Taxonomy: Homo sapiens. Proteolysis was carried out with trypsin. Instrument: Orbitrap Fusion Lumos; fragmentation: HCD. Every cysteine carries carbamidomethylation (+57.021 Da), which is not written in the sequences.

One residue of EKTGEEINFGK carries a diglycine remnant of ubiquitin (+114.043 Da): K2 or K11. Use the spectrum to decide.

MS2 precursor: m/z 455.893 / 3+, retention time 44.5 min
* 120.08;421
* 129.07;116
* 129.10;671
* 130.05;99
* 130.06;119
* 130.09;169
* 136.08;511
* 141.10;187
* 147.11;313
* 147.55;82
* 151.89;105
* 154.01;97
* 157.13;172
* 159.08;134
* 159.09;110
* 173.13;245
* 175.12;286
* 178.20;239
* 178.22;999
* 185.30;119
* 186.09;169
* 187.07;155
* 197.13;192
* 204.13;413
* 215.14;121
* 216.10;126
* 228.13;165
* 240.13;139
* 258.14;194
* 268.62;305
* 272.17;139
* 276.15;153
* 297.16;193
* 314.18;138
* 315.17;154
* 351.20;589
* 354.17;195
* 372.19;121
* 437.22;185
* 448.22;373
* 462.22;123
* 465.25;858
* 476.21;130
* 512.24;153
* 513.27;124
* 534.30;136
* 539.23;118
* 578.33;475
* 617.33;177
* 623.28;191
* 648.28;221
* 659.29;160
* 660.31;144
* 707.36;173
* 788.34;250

The site that agrees with y(2) at 204.13, y(3) at 351.20 and y(5) at 578.33 is K2 and not K11. The modification is assigned to K2: EK[GG]TGEEINFGK.

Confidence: confident, 99%
Annotation:
mz,ion
465.25,y(4)
129.10,y(1)-H2O
351.20,y(3)
578.33,y(5)
120.08,F immonium
204.13,y(2)
448.22,y(4)-NH3
147.11,y(1)
788.34,b(6)
354.17,b(2)-H2O
707.36,y(6)
130.09,y(1)-NH3
659.29,b(5)
512.24,b(4)-H2O
372.19,b(2)